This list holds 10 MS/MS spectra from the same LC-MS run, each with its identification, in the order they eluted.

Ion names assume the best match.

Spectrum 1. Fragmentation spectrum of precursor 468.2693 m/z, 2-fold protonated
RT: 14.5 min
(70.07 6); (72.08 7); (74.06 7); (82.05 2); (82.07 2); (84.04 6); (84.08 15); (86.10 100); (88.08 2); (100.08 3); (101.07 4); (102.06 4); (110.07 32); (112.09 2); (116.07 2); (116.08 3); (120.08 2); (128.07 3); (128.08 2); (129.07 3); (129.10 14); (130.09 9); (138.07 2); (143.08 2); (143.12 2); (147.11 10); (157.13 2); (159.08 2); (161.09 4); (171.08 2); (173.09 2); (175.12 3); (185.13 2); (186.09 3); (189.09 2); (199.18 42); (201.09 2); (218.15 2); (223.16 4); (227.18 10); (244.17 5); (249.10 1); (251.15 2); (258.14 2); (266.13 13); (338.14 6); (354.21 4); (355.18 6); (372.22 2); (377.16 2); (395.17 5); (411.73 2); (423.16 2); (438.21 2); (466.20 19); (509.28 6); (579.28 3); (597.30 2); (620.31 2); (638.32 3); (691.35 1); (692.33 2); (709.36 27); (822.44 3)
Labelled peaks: y1 147.11 | y2 244.17 | y3 372.22 | y4 509.28 | y5 638.32 | y6 709.36 | y7 822.44 | y7(2+) 411.73 | b2 227.18 | y1-18 129.10 | y1-17 130.09 | y3-18 354.21 | y5-18 620.31 | y6-18 691.35 | y6-17 692.33 | a2 199.18 | int(IA-28) 157.13 | int(AE-28) 173.09 | int(IA) 185.13 | int(AE) 201.09 | int(HQ) 266.13 | int(AEH) 338.14 | int(EHQ-18) 377.16 | int(EHQ) 395.17 | int(AEHQ) 466.20 | Imm-P 70.07 | Imm-E-18 84.04 | Imm-K-17 84.08 | Imm-L/I 86.10 | Imm-Q 101.07 | Imm-E 102.06 | Imm-H 110.07
Sequence: LIAEHQPK, probability 99%
Calculated mass: 934.5236 Da
Precursor mass error: +0.5 ppm

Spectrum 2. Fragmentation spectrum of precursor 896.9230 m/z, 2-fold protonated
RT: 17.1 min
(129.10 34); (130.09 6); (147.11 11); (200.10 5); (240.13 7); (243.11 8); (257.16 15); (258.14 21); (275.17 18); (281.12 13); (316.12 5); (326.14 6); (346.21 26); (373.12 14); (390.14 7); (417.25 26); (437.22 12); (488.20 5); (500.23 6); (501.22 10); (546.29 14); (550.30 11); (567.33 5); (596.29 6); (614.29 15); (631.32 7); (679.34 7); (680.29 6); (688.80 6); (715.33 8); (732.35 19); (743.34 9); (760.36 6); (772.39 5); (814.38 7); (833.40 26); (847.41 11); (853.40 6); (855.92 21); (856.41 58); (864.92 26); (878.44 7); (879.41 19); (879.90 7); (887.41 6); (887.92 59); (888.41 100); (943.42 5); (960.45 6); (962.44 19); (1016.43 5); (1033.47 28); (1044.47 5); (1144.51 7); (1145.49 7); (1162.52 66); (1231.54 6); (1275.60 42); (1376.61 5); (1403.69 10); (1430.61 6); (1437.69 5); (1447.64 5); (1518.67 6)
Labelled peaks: y1 147.11 | y2 275.17 | y3 346.21 | y4 417.25 | y5 546.29 | y7 732.35 | y8 833.40 | y9 962.44 | y10 1033.47 | y11 1162.52 | y12 1275.60 | y13 1403.69 | b3 243.11 | b4 390.14 | b6 631.32 | b7 760.36 | b9 960.45 | b13 1376.61 | b13(2+) 688.80 | b14 1447.64 | b15 1518.67 | y1-18 129.10 | y1-17 130.09 | y2-18 257.16 | y2-17 258.14 | y7-17 715.33 | y10-17 1016.43 | y11-18 1144.51 | y11-17 1145.49 | b4-64 326.14 | b4-17 373.12 | b5-18 500.23 | b5-17 501.22 | b6-64 567.33 | b6-17 614.29 | b7-17 743.34 | b8-17 814.38 | b9-17 943.42 | b10-17 1044.47 | b13-17(2+) 680.29 | b14-17 1430.61 | prec-64(2+) 864.92 | prec-18(2+) 887.92 | prec-17(2+) 888.41 | int(AQ) 200.10 | int(GEE) 316.12
Sequence: QGGM[Oxidation]KIEAETGEEAAQK, probability 99%
Calculated mass: 1791.8309 Da
Precursor mass error: +0.3 ppm

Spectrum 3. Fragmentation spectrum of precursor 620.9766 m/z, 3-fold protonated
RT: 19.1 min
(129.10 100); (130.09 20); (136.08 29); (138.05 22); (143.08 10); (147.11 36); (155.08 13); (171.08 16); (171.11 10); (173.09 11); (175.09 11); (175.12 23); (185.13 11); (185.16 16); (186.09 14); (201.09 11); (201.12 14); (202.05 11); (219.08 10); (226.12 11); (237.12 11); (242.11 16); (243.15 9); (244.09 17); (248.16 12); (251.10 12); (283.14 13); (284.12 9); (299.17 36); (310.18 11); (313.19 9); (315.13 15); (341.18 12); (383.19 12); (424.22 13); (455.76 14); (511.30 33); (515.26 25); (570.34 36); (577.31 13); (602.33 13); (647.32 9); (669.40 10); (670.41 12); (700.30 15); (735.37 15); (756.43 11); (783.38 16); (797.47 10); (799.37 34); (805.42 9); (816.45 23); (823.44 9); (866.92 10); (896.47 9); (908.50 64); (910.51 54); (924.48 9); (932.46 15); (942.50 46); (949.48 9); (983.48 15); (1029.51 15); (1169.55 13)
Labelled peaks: y1 147.11 | y2 310.18 | y3 424.22 | y5 700.30 | y6 799.37 | y8 983.48 | y10 1169.55 | y15(2+) 866.92 | b9 949.48 | y1-18 129.10 | y1-17 130.09 | b9-17 932.46 | Imm-Y 136.08
Sequence: KTYGNKGEAIVEM[Oxidation]NYK, probability 99%
Calculated mass: 1859.9087 Da
Precursor mass error: -0.4 ppm

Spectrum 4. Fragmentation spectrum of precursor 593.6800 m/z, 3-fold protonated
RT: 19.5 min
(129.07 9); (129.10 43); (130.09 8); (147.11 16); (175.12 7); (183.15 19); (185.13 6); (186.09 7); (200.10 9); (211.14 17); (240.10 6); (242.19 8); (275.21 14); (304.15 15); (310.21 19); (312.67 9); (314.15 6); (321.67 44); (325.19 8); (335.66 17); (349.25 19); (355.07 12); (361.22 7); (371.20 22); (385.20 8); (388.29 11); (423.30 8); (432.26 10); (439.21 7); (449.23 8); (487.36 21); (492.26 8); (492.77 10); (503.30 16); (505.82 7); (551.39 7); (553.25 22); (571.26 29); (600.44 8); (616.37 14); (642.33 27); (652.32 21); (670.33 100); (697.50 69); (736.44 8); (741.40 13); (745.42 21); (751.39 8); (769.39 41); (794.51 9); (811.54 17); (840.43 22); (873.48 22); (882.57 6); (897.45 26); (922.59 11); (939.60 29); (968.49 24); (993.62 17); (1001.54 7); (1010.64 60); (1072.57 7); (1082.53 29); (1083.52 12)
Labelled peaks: y1 147.11 | y2 275.21 | y3 388.29 | y4 487.36 | y5 600.44 | y6 697.50 | y6(2+) 349.25 | y7 811.54 | y8 882.57 | y9 939.60 | y10 1010.64 | y10(2+) 505.82 | b5 571.26 | b6 670.33 | b6(2+) 335.66 | b7 769.39 | b7(2+) 385.20 | b8 840.43 | b9 897.45 | b9(2+) 449.23 | b10 968.49 | b11 1082.53 | y1-18 129.10 | y1-17 130.09 | y7-17 794.51 | y10-17 993.62 | b4-18 439.21 | b5-18 553.25 | b6-18 652.32 | b7-18 751.39 | a6 642.33 | a7 741.40 | int(AG) 129.07 | int(PI-28) 183.15 | int(AN) 186.09 | int(AGA) 200.10 | int(PI) 211.14 | int(LK) 242.19 | int(PIV) 310.21 | int(AGAN) 314.15 | int(NPI) 325.19 | int(PIVL) 423.30 | int(PIVLK) 551.39
Sequence: EGNRNVVAGANPIVLKK, probability 99%
Calculated mass: 1778.0163 Da
Precursor mass error: +1.1 ppm

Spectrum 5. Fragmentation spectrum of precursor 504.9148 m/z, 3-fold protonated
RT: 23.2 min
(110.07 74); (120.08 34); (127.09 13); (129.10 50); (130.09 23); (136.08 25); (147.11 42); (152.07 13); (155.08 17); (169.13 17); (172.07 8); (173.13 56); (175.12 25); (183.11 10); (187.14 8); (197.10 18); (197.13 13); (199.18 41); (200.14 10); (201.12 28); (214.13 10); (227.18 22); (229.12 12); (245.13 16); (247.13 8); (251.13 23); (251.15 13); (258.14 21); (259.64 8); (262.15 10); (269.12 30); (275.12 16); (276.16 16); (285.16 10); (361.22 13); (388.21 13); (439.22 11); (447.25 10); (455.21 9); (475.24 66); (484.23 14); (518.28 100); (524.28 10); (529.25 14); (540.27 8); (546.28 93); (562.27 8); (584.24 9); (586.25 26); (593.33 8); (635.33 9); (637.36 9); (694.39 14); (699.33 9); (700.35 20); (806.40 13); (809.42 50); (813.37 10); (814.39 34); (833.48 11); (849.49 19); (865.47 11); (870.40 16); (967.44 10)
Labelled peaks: y1 147.11 | y2 276.16 | y3 439.22 | y4 586.25 | y5 699.33 | y6 813.37 | y7 870.40 | y8(2+) 484.23 | b2 214.13 | b4 475.24 | b5 546.28 | b7 700.35 | b8 814.39 | y1-18 129.10 | y1-17 130.09 | y2-18 258.14 | b2-17 197.10 | b4-18(2+) 229.12 | b5-17 529.25 | a4 447.25 | a5 518.28 | int(PGN) 269.12 | int(GNI) 285.16 | Imm-F 120.08 | Imm-Y 136.08
Sequence: GRFNAPGNIM[Oxidation]YEK, probability 99%
Calculated mass: 1511.7191 Da
Precursor mass error: +2.3 ppm

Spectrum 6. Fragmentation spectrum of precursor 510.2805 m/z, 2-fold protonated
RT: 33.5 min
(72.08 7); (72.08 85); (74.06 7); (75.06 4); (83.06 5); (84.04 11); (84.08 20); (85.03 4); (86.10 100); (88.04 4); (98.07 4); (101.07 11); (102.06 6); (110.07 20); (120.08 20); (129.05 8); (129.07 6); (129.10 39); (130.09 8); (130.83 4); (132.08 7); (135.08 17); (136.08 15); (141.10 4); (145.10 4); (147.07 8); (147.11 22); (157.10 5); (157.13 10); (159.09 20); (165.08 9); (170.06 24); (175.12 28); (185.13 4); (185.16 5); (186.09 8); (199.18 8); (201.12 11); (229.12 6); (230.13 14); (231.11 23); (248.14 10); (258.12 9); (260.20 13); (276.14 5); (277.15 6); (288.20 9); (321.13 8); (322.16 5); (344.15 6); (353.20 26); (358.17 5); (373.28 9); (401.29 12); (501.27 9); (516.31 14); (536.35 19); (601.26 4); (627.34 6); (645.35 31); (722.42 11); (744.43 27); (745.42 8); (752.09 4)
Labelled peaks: y1 175.12 | y2 288.20 | y3 401.29 | y4 516.31 | y5 645.35 | y6 744.43 | b2 276.14 | y5-18 627.34 | b2-18 258.12 | b5-18 601.26 | a1 101.07 | a2 248.14 | prec-18(2+) 501.27 | int(VE-28) 201.12 | int(VE) 229.12 | int(VED) 344.15 | Imm-V 72.08 | Imm-E-18 84.04 | Imm-L/I 86.10 | Imm-D 88.04 | Imm-E 102.06 | Imm-F 120.08
Sequence: QFVEDIIR, probability 99%
Calculated mass: 1018.5447 Da
Precursor mass error: +1.7 ppm

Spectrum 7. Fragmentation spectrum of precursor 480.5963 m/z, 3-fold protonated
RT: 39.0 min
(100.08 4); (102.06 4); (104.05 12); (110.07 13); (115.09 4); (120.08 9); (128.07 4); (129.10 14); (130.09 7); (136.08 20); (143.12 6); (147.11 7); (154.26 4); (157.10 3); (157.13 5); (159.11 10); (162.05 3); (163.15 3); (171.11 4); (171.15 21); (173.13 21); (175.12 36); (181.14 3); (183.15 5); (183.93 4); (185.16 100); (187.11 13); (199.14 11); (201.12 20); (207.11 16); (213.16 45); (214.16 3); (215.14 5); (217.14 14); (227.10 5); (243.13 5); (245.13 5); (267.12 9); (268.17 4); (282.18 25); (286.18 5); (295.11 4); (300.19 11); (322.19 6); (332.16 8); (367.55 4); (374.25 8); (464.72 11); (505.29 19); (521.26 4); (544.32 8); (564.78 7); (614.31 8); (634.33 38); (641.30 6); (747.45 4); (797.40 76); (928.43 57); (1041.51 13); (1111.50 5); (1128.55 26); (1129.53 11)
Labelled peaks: y1 175.12 | y3 374.25 | y4 505.29 | y5 634.33 | y6 797.40 | y7 928.43 | y7(2+) 464.72 | y8 1041.51 | y8(2+) 521.26 | y9 1128.55 | y9(2+) 564.78 | y10(2+) 614.31 | b2 213.16 | a2 185.16 | int(VS-28) 159.11 | int(VV-28) 171.15 | int(SL-28) 173.13 | int(VS) 187.11 | int(VV) 199.14 | int(SL) 201.12 | int(LM-28) 217.14 | int(LM) 245.13 | int(MY-28) 267.12 | int(VSL-18) 282.18 | int(MY) 295.11 | int(VSL) 300.19 | int(SLM) 332.16 | Imm-E 102.06 | Imm-M 104.05 | Imm-Y 136.08
Sequence: IVVSLMYEMAKR, probability 99%
Calculated mass: 1438.7676 Da
Precursor mass error: -0.4 ppm

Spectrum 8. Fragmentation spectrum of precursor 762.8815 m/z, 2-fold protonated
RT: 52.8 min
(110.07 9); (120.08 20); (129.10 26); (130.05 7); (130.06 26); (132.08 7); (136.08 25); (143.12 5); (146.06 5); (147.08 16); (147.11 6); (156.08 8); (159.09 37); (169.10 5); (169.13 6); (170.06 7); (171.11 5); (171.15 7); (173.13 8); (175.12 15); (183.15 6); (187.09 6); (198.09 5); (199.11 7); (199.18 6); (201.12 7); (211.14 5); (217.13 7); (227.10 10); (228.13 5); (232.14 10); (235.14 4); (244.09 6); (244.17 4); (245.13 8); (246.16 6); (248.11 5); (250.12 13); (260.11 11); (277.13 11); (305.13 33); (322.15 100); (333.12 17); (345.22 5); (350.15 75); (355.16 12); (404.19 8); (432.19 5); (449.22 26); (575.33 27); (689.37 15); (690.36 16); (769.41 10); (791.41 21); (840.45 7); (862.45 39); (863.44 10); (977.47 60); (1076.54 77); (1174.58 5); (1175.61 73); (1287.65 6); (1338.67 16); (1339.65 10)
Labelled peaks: y1 175.12 | y2 232.14 | y3 345.22 | y5 575.33 | y6 690.36 | y7 791.41 | y8 862.45 | y9 977.47 | y10 1076.54 | y11 1175.61 | y12 1338.67 | b2 350.15 | b3 449.22 | a2 322.15 | int(LG-28) 143.12 | int(LG) 171.11 | Imm-Y 136.08 | Imm-W 159.09
Sequence: WYVVDATDMVLGR, probability 99%
Calculated mass: 1523.7442 Da
Precursor mass error: +2.8 ppm

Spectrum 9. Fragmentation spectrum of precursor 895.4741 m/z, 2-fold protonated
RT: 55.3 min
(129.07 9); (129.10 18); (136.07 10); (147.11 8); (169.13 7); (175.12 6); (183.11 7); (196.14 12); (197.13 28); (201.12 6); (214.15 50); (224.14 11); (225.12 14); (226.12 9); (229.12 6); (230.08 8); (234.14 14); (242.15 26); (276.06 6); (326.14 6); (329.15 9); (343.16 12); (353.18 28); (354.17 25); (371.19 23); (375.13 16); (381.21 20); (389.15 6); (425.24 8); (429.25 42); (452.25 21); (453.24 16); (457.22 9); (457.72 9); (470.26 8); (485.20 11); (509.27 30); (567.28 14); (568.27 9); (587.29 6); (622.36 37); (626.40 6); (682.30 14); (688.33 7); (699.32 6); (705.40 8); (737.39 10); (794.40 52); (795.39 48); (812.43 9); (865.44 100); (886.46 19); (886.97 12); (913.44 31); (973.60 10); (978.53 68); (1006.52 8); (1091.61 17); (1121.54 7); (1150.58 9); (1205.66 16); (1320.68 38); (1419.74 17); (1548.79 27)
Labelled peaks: y1 147.11 | y2 234.14 | y3 381.21 | y4 452.25 | y5 509.27 | y6 622.36 | y7 737.39 | y8 794.40 | y9 865.44 | y10 978.53 | y11 1091.61 | y12 1205.66 | y13 1320.68 | y14 1419.74 | y15 1548.79 | b2 242.15 | b3 371.19 | b4 470.26 | b6 699.32 | b7 812.43 | y1-18 129.10 | b2-18 224.14 | b2-17 225.12 | b3-18 353.18 | b3-17 354.17 | b4-17 453.24 | b5-18 567.28 | b6-17 682.30 | b7-17 795.39 | b11-18 1150.58 | a2 214.15 | prec-18(2+) 886.46 | int(AG) 129.07 | int(EV-28) 201.12 | int(EV) 229.12 | int(DN) 230.08 | int(VDN) 329.15 | int(DNL) 343.16
Sequence: QIEVDNLIAGDIGAFSK, probability 99%
Calculated mass: 1788.9258 Da
Precursor mass error: +4.4 ppm

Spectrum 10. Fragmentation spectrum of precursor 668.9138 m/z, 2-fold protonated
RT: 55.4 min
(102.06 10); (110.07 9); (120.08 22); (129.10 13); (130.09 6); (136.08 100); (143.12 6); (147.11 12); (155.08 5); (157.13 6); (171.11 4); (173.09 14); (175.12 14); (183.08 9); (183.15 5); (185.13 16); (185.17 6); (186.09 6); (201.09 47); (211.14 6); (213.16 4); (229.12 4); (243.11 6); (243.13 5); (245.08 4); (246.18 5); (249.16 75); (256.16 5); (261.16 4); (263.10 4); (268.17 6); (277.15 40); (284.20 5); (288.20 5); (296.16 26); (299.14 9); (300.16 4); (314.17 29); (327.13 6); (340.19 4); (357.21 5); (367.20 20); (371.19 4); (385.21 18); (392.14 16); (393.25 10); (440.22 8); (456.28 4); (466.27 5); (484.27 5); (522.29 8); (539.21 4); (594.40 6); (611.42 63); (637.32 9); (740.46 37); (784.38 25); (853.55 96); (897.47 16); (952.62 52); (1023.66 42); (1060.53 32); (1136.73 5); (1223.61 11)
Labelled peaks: y1 175.12 | y2 288.20 | y5 611.42 | y6 740.46 | y7 853.55 | y8 952.62 | y9 1023.66 | y10 1136.73 | b2 201.09 | b3 314.17 | b4 385.21 | b5 484.27 | y5-17 594.40 | b2-18 183.08 | b3-18 296.16 | b4-18 367.20 | b5-18 466.27 | a1 102.06 | a2 173.09 | a4 357.21 | a5 456.28 | int(AV-28) 143.12 | int(AL-28) 157.13 | int(AV) 171.11 | int(PL-28) 183.15 | int(AL) 185.13 | int(VL-28) 185.17 | int(PL) 211.14 | int(VL) 213.16 | int(LE) 243.13 | int(ALA) 256.16 | int(LAV) 284.20 | int(LEP) 340.19
Sequence: EALAVLEPLIIR, probability 99%
Calculated mass: 1335.8126 Da
Precursor mass error: +0.3 ppm
Probable co-eluting peptide: IYYLFDEFVK (2+), giving y1 147.11 | y2 246.18 | b2 277.15 | y3 393.25 | b3 440.22 | y4 522.29 | y5 637.32 | y6 784.38 | y7 897.47 | y8 1060.53

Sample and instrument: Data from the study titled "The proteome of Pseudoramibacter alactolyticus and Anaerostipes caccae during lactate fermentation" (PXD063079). The study's record names Anaerostipes caccae and Pseudoramibacter alactolyticus. Sample conditions: material: cells; time: mid-exponential phase. Protease: trypsin. Fragment spectra were generated by HCD and measured on Q Exactive.